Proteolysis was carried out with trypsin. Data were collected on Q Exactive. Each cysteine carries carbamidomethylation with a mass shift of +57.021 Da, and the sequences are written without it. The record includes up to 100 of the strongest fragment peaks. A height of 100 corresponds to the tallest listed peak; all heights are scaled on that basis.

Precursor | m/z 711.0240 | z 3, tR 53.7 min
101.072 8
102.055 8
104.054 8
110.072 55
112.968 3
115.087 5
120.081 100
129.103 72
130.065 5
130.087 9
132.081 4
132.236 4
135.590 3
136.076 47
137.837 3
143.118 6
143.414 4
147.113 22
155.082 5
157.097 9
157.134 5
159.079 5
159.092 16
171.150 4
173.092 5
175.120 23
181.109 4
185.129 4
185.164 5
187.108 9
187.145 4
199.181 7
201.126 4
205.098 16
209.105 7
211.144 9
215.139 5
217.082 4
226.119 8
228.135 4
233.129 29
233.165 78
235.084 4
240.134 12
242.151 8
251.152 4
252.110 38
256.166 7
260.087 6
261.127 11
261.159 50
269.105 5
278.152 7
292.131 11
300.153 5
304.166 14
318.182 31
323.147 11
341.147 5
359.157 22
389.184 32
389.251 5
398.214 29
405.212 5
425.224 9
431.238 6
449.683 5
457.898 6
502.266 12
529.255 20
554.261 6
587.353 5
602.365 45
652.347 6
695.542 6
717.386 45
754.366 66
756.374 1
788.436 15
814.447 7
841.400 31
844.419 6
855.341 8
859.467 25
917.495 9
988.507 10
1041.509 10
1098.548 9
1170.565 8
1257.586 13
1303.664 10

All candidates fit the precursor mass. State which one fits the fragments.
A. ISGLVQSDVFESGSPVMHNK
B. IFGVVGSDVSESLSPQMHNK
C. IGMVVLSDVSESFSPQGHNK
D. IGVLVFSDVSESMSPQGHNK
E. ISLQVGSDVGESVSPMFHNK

Selected: B, IFGVVGSDVSESLSPQMHNK.

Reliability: very high
Matched peaks: 120.081 -> imm F, 233.165 -> a(2), 129.103 -> y(1)-H2O, 754.366 -> y(6), 110.072 -> imm H, 261.159 -> b(2), 841.400 -> y(7), 318.182 -> b(3), 398.214 -> y(3), 359.157 -> int. VGSD, 147.113 -> y(1), 529.255 -> y(4), 304.166 -> int. FGV, 1257.586 -> y(11), 1041.509 -> y(9), 130.087 -> y(1)-NH3, 101.072 -> imm Q, 102.055 -> imm E, 1170.565 -> y(10), 104.054 -> imm M, 256.166 -> int. GVV, 260.087 -> int. GSD